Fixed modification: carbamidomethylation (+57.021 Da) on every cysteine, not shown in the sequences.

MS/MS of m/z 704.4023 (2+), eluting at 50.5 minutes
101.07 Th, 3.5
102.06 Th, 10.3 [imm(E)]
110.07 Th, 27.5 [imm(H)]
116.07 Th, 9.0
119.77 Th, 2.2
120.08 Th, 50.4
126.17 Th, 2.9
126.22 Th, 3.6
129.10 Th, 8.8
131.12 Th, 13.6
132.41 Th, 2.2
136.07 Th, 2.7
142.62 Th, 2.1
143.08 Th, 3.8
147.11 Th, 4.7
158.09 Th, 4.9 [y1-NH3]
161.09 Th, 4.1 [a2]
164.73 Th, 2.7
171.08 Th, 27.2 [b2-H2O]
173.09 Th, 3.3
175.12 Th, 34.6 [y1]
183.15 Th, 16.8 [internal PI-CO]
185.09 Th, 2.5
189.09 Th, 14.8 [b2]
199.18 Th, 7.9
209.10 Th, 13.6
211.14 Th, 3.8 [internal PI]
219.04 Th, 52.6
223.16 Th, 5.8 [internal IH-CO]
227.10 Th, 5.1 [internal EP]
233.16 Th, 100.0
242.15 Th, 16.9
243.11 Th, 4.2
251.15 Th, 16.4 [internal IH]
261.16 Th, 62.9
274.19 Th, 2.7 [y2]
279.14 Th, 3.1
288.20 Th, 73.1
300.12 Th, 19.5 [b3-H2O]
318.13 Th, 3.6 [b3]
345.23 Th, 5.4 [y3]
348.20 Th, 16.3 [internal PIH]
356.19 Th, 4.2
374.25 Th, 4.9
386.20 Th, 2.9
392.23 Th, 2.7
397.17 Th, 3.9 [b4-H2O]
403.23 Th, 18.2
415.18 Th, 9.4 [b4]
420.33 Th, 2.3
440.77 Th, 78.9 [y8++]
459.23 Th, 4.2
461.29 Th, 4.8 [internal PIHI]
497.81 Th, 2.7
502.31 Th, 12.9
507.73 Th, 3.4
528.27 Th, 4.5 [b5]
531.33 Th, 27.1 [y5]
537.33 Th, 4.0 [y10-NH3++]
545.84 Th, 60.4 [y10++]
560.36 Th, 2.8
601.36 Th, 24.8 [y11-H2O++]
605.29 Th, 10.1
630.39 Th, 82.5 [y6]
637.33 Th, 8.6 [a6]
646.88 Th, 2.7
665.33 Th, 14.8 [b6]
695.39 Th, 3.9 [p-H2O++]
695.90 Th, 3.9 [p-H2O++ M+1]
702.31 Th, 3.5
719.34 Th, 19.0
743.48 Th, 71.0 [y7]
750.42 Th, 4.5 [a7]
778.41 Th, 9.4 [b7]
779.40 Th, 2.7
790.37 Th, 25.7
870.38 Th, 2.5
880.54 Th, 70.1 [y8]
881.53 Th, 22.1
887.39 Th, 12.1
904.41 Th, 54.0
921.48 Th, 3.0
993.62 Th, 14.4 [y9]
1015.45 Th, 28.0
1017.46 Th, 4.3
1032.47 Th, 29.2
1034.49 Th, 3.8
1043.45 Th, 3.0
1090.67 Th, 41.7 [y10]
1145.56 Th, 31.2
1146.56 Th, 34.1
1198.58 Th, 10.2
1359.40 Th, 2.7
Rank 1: STEPIHIVSVAVR, confident, 99%
Bond coverage: 10 of 12
Measured neutral mass: 1406.790 Da
Order not fixed by the main ion series: S1-T2, S9-V10
Another precursor seems to contribute: FIIQNANSDDLR, 2+, precursor 703.36. Ions: b2 261.16, y2 288.20, b3 374.25, y3 403.23, y5 605.29, y7 790.37, y8 904.41, y9 1032.47, y10 1145.56

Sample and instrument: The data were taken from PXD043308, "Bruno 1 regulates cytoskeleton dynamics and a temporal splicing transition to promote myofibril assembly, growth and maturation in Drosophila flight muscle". The material is from Drosophila melanogaster. Experimental condition: material: flight muscle. Digestion protease: trypsin. Instrument used: Q Exactive HF. Fragmentation used: HCD.